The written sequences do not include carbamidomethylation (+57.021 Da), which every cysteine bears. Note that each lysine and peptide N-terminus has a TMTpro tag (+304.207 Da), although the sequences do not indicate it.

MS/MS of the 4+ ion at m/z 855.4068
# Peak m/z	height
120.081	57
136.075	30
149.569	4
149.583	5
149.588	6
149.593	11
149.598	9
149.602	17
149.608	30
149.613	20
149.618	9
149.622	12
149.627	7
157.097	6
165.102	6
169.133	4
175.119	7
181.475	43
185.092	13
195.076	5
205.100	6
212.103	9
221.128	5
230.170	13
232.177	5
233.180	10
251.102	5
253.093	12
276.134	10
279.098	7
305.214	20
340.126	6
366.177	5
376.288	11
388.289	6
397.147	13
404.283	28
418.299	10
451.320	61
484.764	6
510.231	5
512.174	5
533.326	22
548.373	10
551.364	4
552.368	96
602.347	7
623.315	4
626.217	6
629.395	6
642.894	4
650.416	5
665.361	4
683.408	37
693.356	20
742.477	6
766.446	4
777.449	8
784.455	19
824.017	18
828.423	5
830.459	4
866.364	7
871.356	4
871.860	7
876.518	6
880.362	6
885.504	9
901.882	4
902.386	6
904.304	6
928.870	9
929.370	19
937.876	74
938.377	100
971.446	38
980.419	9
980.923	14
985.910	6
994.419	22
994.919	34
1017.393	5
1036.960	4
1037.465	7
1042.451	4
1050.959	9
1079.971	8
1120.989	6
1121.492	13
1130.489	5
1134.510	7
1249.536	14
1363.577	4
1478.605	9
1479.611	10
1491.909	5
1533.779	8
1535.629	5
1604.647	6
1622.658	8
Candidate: VECYDYDNDGSHDLIGTFQTTMTK - confident, 99%
Mods: only the fixed ones
Calculated monoisotopic mass: 3417.5990 Da
Precursor mass error: -0.3 ppm
Share of listed intensity explained: 66%
Bond coverage: 19 of 23
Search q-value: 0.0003
Order not fixed by the main ion series: Y4-D5, G16-Q19
Marked peaks: imm F 120.08, imm Y 136.08, internal YD-CO 251.10, internal HD 253.09, internal FQ 276.13, internal YD 279.10, intact tag 305.21, internal SHD 340.13, internal HDL 366.18, a1 376.29, internal DGSH 397.15, b1 404.28, y1 451.32, b2 533.33, y2 552.37, a3 665.36, y3 683.41, b3 693.36, y4-H2O 766.45, y4 784.46, y12 2+ 830.46, b12-H2O 2+ 871.36, b12-H2O 2+ 13C 871.86, b12 2+ 880.36, y5 885.50, b13-H2O 2+ 928.87, b13-NH3 2+ 929.37, b13 2+ 937.88, b13 2+ 13C 938.38, b5 971.45, b14-NH3 2+ 985.91, b14 2+ 994.42, b14 2+ 13C 994.92, b15-NH3 2+ 1042.45, b15 2+ 1050.96, b17-H2O 2+ 1120.99, b17-NH3 2+ 1121.49, b6 1134.51, b7 1249.54, b8 1363.58, b9 1478.61, b9 13C 1479.61, b10 1535.63, b11-H2O 1604.65, b11 1622.66

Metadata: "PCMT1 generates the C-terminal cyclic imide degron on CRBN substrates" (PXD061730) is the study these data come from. Species in the dataset: Homo sapiens and Mus musculus. Sample conditions: run type: fraction series; material: hippocampus; tmt channels: wild type and Crbn knockout mice (4 each); fraction: 7. The proteins had been digested by trypsin. The spectra come from Orbitrap Eclipse, and fragmentation was by HCD.